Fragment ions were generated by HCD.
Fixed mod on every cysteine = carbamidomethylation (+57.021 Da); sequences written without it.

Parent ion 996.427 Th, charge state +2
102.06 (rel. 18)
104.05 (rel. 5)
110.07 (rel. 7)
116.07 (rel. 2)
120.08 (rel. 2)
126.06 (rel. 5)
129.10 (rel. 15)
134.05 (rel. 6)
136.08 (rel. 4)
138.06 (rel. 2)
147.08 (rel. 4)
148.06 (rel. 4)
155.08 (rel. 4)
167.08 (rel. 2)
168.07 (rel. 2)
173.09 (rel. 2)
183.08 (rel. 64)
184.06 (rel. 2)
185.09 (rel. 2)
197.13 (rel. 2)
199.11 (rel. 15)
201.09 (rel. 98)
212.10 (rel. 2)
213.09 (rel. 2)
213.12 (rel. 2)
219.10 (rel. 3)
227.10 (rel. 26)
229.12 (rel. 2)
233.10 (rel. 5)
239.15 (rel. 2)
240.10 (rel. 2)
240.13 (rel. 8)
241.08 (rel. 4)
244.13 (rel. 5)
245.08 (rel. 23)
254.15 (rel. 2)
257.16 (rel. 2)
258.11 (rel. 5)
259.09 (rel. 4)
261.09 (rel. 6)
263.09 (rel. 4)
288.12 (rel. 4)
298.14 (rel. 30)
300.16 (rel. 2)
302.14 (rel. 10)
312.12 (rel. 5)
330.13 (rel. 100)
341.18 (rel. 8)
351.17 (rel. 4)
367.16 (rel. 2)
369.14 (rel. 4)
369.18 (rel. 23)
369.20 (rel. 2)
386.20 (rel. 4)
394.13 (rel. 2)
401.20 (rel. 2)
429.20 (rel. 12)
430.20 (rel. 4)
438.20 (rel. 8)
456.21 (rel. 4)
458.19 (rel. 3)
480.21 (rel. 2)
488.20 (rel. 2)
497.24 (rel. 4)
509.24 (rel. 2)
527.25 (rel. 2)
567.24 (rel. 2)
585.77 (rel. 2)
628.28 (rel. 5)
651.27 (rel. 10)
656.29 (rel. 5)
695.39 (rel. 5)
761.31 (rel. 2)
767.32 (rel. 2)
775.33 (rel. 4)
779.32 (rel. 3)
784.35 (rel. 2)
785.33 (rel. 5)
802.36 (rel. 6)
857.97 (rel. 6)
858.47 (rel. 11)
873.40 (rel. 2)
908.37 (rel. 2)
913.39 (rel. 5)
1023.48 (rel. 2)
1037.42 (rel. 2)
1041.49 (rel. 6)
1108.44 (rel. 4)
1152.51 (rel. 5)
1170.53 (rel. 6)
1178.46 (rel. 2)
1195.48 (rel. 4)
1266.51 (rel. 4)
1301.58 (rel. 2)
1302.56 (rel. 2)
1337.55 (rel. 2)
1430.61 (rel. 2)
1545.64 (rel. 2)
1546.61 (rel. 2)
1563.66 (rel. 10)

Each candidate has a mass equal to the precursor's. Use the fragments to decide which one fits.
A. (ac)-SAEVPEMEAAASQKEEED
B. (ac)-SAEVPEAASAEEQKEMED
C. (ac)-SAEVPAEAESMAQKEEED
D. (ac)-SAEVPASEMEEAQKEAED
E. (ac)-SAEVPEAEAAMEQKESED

Answer: B

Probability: 0.99
Interpreted peaks: 102.06 a1 | 104.05 imm. M | 134.05 y1 | 173.09 a2 | 183.08 b2-H2O | 197.13 int VP | 199.11 int PE-CO | 201.09 b2 | 227.10 int PE | 229.12 int EV | 233.10 int EM-CO | 240.10 int EQ-H2O | 241.08 int EE-H2O | 245.08 y2-H2O | 257.16 int QK | 258.11 int EQ | 259.09 int EE | 261.09 int EM | 263.09 y2 | 288.12 int SAE | 298.14 int PEA | 300.16 int AEV | 302.14 a3 | 312.12 b3-H2O | 330.13 b3 | 369.18 int PEAA | 386.20 int EQK | 394.13 y3 | 401.20 a4 | 429.20 b4 | 456.21 int PEAAS | 527.25 int PEAASA | 651.27 y5 | 761.31 y6-H2O | 779.32 y6 | 908.37 y7 | 1037.42 y8 | 1108.44 y9 | 1178.46 y10-NH3 | 1195.48 y10 | 1266.51 y11 | 1337.55 y12 | 1545.64 y14-H2O | 1546.61 y14-NH3 | 1563.66 y14